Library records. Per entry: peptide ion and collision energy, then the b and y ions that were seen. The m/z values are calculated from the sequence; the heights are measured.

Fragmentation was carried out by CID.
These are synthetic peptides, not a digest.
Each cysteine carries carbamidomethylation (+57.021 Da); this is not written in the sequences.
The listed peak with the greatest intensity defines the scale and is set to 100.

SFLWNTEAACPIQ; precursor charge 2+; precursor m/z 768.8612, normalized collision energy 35
235.108 2 b2
260.160 4 y2
348.192 7 b3
357.213 62 y3
517.244 95 y4
534.271 14 b4
588.281 18 y5
648.314 9 b5
659.318 100 y6
749.362 9 b6
788.361 16 y7
878.404 42 b7
889.408 16 y8
949.441 17 b8
1003.451 44 y9
1020.479 75 b9
1180.509 92 b10
1189.531 14 y10
1277.562 5 b11
1302.615 1 y11
1390.646 33 b12

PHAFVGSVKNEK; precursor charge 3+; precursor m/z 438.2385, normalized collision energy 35
138.581 1 y2^2+
147.113 3 y1
227.116 1 b4^2+
235.119 44 b2
259.650 1 y4^2+
276.155 1 y2
305.161 1 b6^2+
306.156 2 b3
309.184 2 y5^2+
352.701 5 y6^2+
381.211 6 y7^2+
390.198 5 y3
398.211 1 b8^2+
430.745 8 y8^2+
453.224 3 b4
504.280 16 y9^2+
518.293 9 y4
519.280 4 b10^2+
539.798 100 y10^2+
552.293 6 b5
583.801 23 b11^2+
608.328 52 y11^2+
609.314 8 b6
617.362 3 y5
696.346 4 b7
704.394 3 y6
761.415 8 y7
795.415 2 b8
860.484 3 y8
923.510 1 b9
1007.552 2 y9
1078.589 1 y10

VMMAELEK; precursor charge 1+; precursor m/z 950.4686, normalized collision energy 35
276.155 2 y2
362.157 6 b3
389.239 55 y3
433.194 14 b4
518.282 39 y4
562.236 54 b5
589.319 36 y5
675.320 91 b6
720.360 98 y6
804.363 100 b7
851.400 19 y7

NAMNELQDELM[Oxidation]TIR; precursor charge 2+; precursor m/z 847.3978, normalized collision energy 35
288.203 6 y2
317.128 10 b3
389.251 33 y3
431.171 6 b4
511.253 1 y8^2+
536.286 48 y4
560.213 26 b5
567.795 2 y9^2+
632.316 2 y10^2+
649.370 37 y5
673.297 19 b6
689.338 8 y11^2+
754.858 64 y12^2+
778.413 32 y6
790.376 13 y13^2+
801.356 26 b7
893.440 100 y7
916.383 16 b8
1021.498 99 y8
1045.426 15 b9
1134.582 73 y9
1158.510 24 b10
1263.625 32 y10
1305.545 30 b11
1377.668 56 y11
1406.593 7 b12
1519.677 30 b13

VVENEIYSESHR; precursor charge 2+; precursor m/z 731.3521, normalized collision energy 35
312.178 4 y2
328.187 2 b3
389.678 1 y6^2+
399.210 16 y3
442.230 3 b4
446.220 1 y7^2+
510.741 3 y8^2+
528.253 11 y4
567.762 24 y9^2+
571.272 15 b5
615.284 57 y5
632.284 55 y10^2+
644.296 1 b11^2+
681.818 16 y11^2+
684.356 9 b6
778.348 100 y6
847.420 4 b7
891.432 53 y7
934.452 1 b8
1020.474 15 y8
1063.494 2 b9
1134.517 17 y9
1150.526 1 b10
1263.560 19 y10
1287.585 3 b11
1362.628 1 y11

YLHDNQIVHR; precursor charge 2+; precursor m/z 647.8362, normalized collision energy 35
277.155 2 b2
312.178 9 y2
386.175 1 b6^2+
411.246 12 y3
414.214 9 b3
492.251 1 b8^2+
509.762 100 y8^2+
524.330 6 y4
529.241 10 b4
566.305 11 y9^2+
766.432 20 y6
771.342 4 b6
881.459 21 y7
884.426 6 b7
983.495 10 b8
1018.518 10 y8
1120.553 8 b9

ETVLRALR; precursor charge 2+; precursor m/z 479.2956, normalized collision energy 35
175.119 24 y1
231.098 3 b2
258.174 1 y4^2+
288.203 5 y2
300.179 1 b5^2+
314.716 2 y5^2+
330.166 2 b3
359.240 23 y3
364.250 6 y6^2+
414.774 100 y7^2+
443.250 2 b4
515.341 2 y4
599.351 6 b5
628.425 3 y5
670.388 5 b6
727.494 2 y6
783.472 40 b7
828.541 1 y7

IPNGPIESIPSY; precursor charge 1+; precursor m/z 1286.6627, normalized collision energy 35
366.166 1 y3
382.208 1 b4
479.250 11 y4
479.261 11 b5
566.282 1 y5
592.345 7 b6
695.325 5 y6
721.388 12 b7
808.409 24 y7
808.420 24 b8
905.461 5 y8
921.504 100 b9
962.483 4 y9
1018.557 1 b10
1076.526 4 y10
1105.589 5 b11
1173.579 9 y11

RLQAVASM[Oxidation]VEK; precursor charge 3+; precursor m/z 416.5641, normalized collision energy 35
147.113 9 y1
188.116 1 y3^2+
199.629 6 b3^2+
235.148 9 b4^2+
276.155 5 y2
284.682 75 b5^2+
305.149 9 y5^2+
320.200 35 b6^2+
340.668 39 y6^2+
363.716 6 b7^2+
375.224 6 y3
390.202 19 y7^2+
398.251 27 b3
425.721 1 y8^2+
437.234 5 b8^2+
469.288 95 b4
486.768 13 b9^2+
489.750 2 y9^2+
522.259 9 y4
546.292 2 y10^2+
551.290 51 b10^2+
568.357 36 b5
609.291 33 y5
639.394 5 b6
680.328 100 y6
726.426 1 b7
779.397 2 y7
850.434 1 y8
873.461 2 b8

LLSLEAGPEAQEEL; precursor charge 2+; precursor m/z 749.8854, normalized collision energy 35
227.175 2 b2
261.145 4 y2
314.207 8 b3
390.187 11 y3
427.292 7 b4
518.246 21 y4
556.334 49 b5
589.283 17 y5
627.371 72 b6
684.393 73 b7
718.325 9 y6
781.445 2 b8
815.378 30 y7
872.400 100 y8
910.488 30 b9
943.437 79 y9
981.525 39 b10
1072.479 30 y10
1109.584 44 b11
1185.563 10 y11
1238.626 31 b12
1272.595 1 y12
1367.669 12 b13
1385.679 1 y13

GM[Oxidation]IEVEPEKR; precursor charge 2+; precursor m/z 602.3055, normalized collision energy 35
175.119 8 y1
205.064 17 b2
303.214 65 y2
318.148 12 b3
379.214 6 y6^2+
432.257 2 y3
447.191 19 b4
500.277 69 y8^2+
515.250 1 b9^2+
529.309 100 y4
546.259 14 b5
573.795 9 y9^2+
658.352 73 y5
675.302 26 b6
757.420 85 y6
772.355 1 b7
886.463 65 y7
901.397 42 b8
999.547 31 y8
1029.492 3 b9

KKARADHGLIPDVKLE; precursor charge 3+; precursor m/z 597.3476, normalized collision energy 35
195.123 1 y3^2+
257.197 3 b2
261.145 6 y2
278.190 1 b5^2+
302.171 1 y5^2+
328.234 1 b3
335.703 3 b6^2+
350.697 6 y6^2+
389.239 4 y3
404.233 6 b7^2+
407.239 2 y7^2+
432.744 4 b8^2+
484.335 3 b4
488.308 22 y4
489.286 28 b9^2+
492.292 3 y9^2+
545.828 100 b10^2+
555.373 8 b5
560.822 7 y10^2+
603.335 1 y5
618.335 3 y11^2+
651.867 38 b12^2+
670.399 8 b6
700.388 43 y6
701.402 45 b13^2+
765.449 20 b14^2+
767.423 9 y14^2+
807.458 3 b7
813.472 11 y7
821.991 6 b15^2+
831.470 22 y15^2+
864.480 1 b8
926.556 1 y8
977.564 1 b9
983.577 2 y9
1090.648 3 b10
1120.636 1 y10
1302.728 1 b12
1306.700 1 y12

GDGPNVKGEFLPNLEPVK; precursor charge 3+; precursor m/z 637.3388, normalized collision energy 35
230.077 1 b3
246.181 1 y2
327.130 1 b4
343.234 5 y3
363.182 1 b8^2+
398.732 89 y7^2+
427.704 1 b9^2+
441.173 1 b5
455.274 9 y8^2+
472.277 6 y4
501.238 4 b10^2+
528.808 2 y9^2+
540.241 11 b6
557.780 44 b11^2+
585.361 4 y5
593.329 1 y10^2+
606.306 3 b12^2+
621.840 1 y11^2+
663.328 1 b13^2+
668.336 2 b7
685.888 4 y12^2+
699.404 7 y6
725.358 1 b8
735.422 1 y13^2+
784.391 6 b15^2+
792.443 1 y14^2+
796.456 100 y7
832.918 1 b16^2+
840.970 2 y15^2+
854.400 2 b9
869.480 4 y16^2+
909.540 2 y8
1001.469 5 b10
1056.609 1 y9
1114.553 24 b11
1242.673 1 y11